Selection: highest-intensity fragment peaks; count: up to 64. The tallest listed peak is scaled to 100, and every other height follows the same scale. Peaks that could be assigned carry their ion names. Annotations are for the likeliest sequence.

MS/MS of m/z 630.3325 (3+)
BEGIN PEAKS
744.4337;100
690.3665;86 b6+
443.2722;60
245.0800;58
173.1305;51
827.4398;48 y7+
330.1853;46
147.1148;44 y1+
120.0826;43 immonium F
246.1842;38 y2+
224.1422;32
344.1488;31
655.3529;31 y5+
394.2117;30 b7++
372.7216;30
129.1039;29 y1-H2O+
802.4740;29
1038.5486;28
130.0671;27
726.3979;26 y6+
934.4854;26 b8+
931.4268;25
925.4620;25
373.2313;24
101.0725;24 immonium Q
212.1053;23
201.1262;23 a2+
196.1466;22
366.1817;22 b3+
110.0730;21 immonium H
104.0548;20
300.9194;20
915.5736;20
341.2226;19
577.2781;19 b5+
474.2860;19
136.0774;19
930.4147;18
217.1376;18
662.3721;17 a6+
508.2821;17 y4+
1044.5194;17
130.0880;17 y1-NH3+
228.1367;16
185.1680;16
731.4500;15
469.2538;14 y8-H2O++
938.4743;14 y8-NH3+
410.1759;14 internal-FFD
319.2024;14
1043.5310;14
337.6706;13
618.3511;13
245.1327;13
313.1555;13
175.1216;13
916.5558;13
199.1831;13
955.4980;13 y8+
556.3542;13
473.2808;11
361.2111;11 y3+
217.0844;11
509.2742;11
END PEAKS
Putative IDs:
1) LDHPNLPFQTAFFDVK - 0.99
Monoisotopic mass: 1887.9519 Da
Error: +12.6 ppm
Intensity explained: 39%
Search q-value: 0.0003
Measured neutral mass: 1887.976 Da

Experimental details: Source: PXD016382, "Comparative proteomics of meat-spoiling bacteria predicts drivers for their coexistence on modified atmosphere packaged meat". Sample conditions: material: bacterial cells; medium: meat simulation medium; time: exponential growth phase. The peptides come from proteins digested with trypsin. MS/MS on Q Exactive HF-X, fragmentation by HCD.